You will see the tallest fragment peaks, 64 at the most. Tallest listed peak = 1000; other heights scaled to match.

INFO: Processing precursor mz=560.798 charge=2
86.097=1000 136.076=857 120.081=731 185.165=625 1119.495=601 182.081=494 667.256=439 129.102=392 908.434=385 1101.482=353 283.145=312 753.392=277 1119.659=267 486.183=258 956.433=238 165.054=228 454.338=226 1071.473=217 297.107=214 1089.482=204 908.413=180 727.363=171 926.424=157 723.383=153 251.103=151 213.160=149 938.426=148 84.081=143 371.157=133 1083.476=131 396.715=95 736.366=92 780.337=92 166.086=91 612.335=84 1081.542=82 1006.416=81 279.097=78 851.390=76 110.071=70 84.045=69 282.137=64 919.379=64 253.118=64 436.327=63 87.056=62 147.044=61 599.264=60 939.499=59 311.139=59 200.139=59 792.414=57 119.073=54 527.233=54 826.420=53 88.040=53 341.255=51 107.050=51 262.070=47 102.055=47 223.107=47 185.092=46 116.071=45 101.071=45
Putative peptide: LVKLPSGEDY - confident
Modifications: none; Share of listed intensity explained: 45%; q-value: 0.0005; Protein: Protein SGT1 homolog (SUGT1, Q9Y2Z0); Organism: Homo sapiens; Order not shown by the fragments: L1-V2, P5-E8
Peak annotations: 84.045: imm E-H2O, 84.081: imm K-NH3, 86.097: imm L/I, 88.040: imm D, 102.055: imm E, 136.076: imm Y, 182.081: y(1), 185.165: a(2), 213.160: b(2), 279.097: y(2)-H2O, 297.107: y(2), 341.255: b(3), 371.157: internal PSGE, 436.327: b(4)-H2O, 454.338: b(4), 486.183: internal PSGED, 667.256: y(6), 780.337: y(7), 908.434: y(8)

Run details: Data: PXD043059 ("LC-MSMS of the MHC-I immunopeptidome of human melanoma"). In terms of species, the sample is from Homo sapiens. Conditions of this sample: extract: MHC class I immunoprecipitated peptides. The spectra come from peptides that were not subjected to protease digestion. These spectra were measured on orbitrap.